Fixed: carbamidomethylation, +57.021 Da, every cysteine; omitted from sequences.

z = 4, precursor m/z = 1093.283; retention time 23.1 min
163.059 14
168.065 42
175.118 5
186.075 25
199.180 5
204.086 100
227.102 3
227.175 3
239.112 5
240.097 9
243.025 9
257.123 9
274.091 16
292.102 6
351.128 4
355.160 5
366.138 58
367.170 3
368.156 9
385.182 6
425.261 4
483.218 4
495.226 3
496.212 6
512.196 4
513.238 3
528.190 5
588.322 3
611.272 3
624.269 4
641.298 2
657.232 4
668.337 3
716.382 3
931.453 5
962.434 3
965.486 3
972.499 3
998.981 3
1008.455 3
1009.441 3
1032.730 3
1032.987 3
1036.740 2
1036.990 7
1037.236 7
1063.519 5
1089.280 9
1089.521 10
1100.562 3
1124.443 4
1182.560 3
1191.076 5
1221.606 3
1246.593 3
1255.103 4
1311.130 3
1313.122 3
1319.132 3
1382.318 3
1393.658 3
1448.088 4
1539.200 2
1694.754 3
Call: ILPEQQQQQQQQQQQQQQQQQQQQQQQQQQYHIR
Estimated confidence: very likely
Monoisotopic mass: 4369.1045 Da
Matched intensity: 13%
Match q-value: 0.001
Neutral mass: 4369.103 Da
Termini: one end was not made by the enzyme
Stretches of unproven order: P3-Q14, H32-I33
Annotated peaks: 175.118 = y1 | 199.180 = a2 | 227.175 = b2 | 425.261 = y3 | 588.322 = y4 | 716.382 = y5 | 972.499 = y7 | 998.981 = y15(2+) | 1036.740 = y32(4+) | 1036.990 = y32(4+) iso1 | 1037.236 = y32(4+) iso2 | 1100.562 = y8 | 1182.560 = y18-NH3(2+) | 1191.076 = y18(2+) | 1246.593 = y19-NH3(2+) | 1255.103 = y19(2+) | 1319.132 = y20(2+)

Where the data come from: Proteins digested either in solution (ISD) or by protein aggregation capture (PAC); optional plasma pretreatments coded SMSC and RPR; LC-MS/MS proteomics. Enzymatic digestion was performed using trypsin. Fragmentation by HCD.